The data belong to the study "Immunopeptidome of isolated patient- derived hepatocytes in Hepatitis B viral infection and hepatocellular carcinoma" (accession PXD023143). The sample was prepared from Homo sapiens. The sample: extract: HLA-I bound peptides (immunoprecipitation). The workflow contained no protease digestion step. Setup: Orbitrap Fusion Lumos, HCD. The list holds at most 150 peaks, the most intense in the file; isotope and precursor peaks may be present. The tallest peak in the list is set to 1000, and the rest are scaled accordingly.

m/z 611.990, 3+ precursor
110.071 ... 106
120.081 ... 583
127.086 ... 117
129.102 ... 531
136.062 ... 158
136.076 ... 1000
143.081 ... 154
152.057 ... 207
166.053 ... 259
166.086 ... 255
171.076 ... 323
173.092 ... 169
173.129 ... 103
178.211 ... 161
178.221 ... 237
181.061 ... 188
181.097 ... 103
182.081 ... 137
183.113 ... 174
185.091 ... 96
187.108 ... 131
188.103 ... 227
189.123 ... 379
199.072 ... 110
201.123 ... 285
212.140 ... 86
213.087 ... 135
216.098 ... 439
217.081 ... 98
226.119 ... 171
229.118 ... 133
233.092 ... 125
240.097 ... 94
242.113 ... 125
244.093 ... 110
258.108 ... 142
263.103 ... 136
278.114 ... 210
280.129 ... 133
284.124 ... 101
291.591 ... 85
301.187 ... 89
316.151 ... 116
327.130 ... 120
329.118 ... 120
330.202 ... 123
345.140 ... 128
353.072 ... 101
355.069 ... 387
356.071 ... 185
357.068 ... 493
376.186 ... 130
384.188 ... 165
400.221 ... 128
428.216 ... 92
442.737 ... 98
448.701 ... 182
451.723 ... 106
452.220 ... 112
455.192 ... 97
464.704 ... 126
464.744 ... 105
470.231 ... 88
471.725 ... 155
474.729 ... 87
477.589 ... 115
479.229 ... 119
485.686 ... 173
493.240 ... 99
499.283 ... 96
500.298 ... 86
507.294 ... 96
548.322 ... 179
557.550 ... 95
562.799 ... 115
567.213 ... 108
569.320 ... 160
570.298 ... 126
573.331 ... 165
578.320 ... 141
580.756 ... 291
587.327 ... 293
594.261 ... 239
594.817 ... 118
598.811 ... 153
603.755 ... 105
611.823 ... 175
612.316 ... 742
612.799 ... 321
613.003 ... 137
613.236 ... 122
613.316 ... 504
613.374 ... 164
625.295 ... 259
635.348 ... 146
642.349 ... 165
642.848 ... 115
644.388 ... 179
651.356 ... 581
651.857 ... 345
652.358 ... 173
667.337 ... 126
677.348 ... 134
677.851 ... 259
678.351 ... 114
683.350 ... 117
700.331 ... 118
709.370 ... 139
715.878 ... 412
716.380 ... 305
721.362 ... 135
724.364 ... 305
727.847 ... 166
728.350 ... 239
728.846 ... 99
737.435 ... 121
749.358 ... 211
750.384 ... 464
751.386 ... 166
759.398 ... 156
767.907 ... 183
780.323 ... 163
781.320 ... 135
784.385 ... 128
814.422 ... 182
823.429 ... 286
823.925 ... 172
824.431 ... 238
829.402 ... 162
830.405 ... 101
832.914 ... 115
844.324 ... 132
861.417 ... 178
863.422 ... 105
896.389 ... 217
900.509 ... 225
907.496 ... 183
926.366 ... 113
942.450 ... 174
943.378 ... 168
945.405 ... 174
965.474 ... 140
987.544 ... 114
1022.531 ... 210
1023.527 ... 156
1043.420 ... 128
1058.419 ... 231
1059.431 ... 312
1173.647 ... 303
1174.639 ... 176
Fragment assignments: 189.123 [y2 +VA], 173.092 [b2 +AT], 301.187 [b3 +K], 900.509 [b9], 987.544 [b10 +S], 1173.647 [b12 +SV], 587.327 [b12++], 651.356 [b13++ +Q], 715.878 [b14++ +E], 759.398 [b15++ +S], 823.429 [b16++ +Q], 829.402 [y8-H2O], 578.320 [b12-H2O++], 642.349 [b13-H2O++], 750.384 [b15-H2O++], 814.422 [b16-H2O++], 642.848 [b13-H2O++ isotope], 651.857 [b13++ isotope], 652.358 [b13++ 2nd isotope], 716.380 [b14++ isotope], 823.925 [b16++ isotope], 824.431 [b16++ 2nd isotope], 830.405 [y8-H2O isotope]
Candidate peptides:
1) ATKTAKDALSSVQESQVA (90%)
Modifications: none | Formula: C76H132N22O30 | Monoisotopic mass: 1832.9480 Da | Share of listed intensity explained: 20% | Cleavages seen: 9 of 17 | Protein: Apolipoprotein C-III (APOC3, P02656) | Protein positions: 39-56 | Taxon: Homo sapiens | Measured neutral mass: 1832.948 Da | Stretches of unproven order: A1-T2, T4-L9, S11-V12, V17-A18